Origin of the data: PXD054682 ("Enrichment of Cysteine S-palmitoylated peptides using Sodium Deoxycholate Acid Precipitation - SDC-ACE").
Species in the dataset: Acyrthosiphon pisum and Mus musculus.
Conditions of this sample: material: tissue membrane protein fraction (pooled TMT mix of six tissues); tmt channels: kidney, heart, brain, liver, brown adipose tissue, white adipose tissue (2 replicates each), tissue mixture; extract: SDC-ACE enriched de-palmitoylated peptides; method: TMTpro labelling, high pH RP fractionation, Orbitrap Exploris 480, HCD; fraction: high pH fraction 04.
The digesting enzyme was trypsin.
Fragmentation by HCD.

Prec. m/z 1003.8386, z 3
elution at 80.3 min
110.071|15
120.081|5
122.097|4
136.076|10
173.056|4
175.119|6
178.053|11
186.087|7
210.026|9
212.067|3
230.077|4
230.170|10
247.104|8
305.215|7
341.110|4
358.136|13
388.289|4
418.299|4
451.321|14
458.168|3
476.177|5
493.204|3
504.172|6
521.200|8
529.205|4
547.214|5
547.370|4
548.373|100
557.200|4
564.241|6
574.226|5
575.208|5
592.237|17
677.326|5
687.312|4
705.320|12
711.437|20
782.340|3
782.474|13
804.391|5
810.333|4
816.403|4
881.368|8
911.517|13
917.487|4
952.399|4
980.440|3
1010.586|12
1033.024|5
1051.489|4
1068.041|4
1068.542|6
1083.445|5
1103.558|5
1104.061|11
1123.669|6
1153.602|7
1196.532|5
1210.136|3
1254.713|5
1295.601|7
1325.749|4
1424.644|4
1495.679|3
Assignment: DGGQYALVAAC[+57.0215]AAGGQGHAMIVEAYPK[+304.2071]
Assignment confidence: 99%
Modifications: carbamidomethylation on C11 and a TMTpro tag on K27; Formula: C125[13C]7H206N34[15N]2O40S2; Calculated monoisotopic mass: 3008.4809 Da; Error: +4.3 ppm; Share of listed intensity explained: 69%; Backbone bonds with an ion: 17 of 26; Protein match: Trifunctional enzyme subunit beta, mitochondrial (Hadhb, Q99JY0); Observed mass: 3008.494 Da
Labelled peaks: 548.373 -> y2+; 711.437 -> y3+; 592.237 -> b6+; 110.071 -> imm. H; 451.321 -> y1+; 911.517 -> y5+; 358.136 -> b4+; 782.474 -> y4+; 1010.586 -> y6+; 705.320 -> b7+; 1104.061 -> y19++ iso1; 136.076 -> imm. Y; 521.200 -> b5+; 305.215 -> intact tag; 186.087 -> internal-GQ; 1068.542 -> y18++ iso1; 1123.669 -> y7+; 504.172 -> b5-NH3+; 564.241 -> a6+; 574.226 -> b6-H2O+; 1103.558 -> y19++; 575.208 -> b6-NH3+; 1254.713 -> y8+; 677.326 -> a7+; 804.391 -> b8+; 1325.749 -> y9+; 1068.041 -> y18++; 687.312 -> b7-H2O+; 230.077 -> b3+; 173.056 -> b2+; 341.110 -> b4-NH3+; 493.204 -> a5+; 212.067 -> b3-H2O+